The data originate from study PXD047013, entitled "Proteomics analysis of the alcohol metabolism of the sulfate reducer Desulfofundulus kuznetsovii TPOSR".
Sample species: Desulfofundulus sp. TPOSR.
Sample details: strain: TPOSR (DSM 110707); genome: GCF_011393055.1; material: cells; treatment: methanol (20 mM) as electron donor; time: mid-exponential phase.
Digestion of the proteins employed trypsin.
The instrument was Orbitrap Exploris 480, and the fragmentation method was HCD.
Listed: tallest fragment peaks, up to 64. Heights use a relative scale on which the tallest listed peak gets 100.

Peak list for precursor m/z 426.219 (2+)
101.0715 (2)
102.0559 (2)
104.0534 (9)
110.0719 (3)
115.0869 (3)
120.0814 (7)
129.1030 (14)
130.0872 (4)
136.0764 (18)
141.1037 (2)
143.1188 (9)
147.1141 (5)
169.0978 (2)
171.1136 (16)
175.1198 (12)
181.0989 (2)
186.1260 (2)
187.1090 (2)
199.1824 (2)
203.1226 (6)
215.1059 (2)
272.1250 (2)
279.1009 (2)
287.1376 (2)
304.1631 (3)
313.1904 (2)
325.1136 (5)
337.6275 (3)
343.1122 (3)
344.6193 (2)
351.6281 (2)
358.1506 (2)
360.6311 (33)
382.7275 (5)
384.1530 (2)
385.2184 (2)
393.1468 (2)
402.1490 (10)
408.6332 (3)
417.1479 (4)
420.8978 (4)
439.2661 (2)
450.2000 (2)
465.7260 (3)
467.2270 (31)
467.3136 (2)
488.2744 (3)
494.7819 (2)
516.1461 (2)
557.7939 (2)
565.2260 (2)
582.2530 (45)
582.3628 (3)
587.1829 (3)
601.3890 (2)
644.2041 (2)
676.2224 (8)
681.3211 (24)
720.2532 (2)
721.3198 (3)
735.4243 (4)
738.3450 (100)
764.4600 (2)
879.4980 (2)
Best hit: LGVDYER, probability 99%
Calculated mass: 850.4185 Da
Bonds covered: 6 of 6
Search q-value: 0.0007
Measured neutral mass: 850.423 Da
Identified fragments:
mz,ion
102.0559,imm E
136.0764,imm Y
143.1188,a2
171.1136,b2
175.1198,y1
187.1090,internal VD-CO
215.1059,internal VD
272.1250,internal GVD
279.1009,internal DY
287.1376,y2-NH3
304.1631,y2
450.2000,y3-NH3
467.2270,y3
565.2260,y4-NH3
582.2530,y4
681.3211,y5
721.3198,y6-NH3
738.3450,y6